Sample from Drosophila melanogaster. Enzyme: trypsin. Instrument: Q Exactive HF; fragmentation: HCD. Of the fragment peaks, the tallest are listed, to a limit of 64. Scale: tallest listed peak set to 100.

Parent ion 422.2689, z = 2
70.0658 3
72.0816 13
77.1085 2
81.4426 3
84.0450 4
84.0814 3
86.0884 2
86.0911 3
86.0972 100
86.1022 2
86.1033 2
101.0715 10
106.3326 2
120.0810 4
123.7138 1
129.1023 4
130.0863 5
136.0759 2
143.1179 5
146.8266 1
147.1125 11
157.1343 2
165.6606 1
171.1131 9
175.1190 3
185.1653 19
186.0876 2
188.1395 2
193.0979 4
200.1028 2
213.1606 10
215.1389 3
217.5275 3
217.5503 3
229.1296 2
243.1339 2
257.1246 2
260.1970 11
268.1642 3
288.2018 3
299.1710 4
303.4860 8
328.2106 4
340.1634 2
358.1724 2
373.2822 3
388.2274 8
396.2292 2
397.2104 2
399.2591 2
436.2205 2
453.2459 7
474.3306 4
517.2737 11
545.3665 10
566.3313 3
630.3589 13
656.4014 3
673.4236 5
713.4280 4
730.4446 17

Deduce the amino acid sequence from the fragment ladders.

Converting the precursor at m/z 422.2689 (2+) to neutral mass gives 842.523 Da.

y ladder from the C-terminus, baseline water + proton = 19.018:
y1 147.1125: +128.0947 = K
y2 260.1970: +113.0845 = L/I
y3 373.2822: +113.0852 = L/I
y4 474.3306: +101.0484 = T
y5 545.3665: +71.0359 = A
y6 673.4236: +128.0571 = Q
y7 730.4446: +57.0210 = G
MH+ - last y ion: 113.09 = L/I

With a proton (1.007) as the starting point, the b ladder from the N-terminus reads:
b2 171.1131: +170.1058 = a gap (could be A + V, or G + L/I, in either order)
b3 299.1710: +128.0579 = Q

The assignment is LGQATILK, and calculation gives its mass as 842.523 Da. The mass differences alone cannot distinguish L from I.

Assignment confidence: 99%
Explained peaks: 84.0450 immonium Q-NH3, 84.0814 immonium K-NH3, 86.0972 immonium L/I, 101.0715 immonium Q, 129.1023 y1-H2O, 130.0863 y1-NH3, 143.1179 a2, 147.1125 y1, 171.1131 b2, 186.0876 internal-GQ, 200.1028 internal-QA, 215.1389 internal-TI, 257.1246 internal-GQA, 260.1970 y2, 299.1710 b3, 328.2106 y6-H2O^2, 358.1724 internal-GQAT, 373.2822 y3, 399.2591 internal-ATIL, 453.2459 b5-H2O, 474.3306 y4, 545.3665 y5, 566.3313 b6-H2O, 656.4014 y6-NH3, 673.4236 y6, 730.4446 y7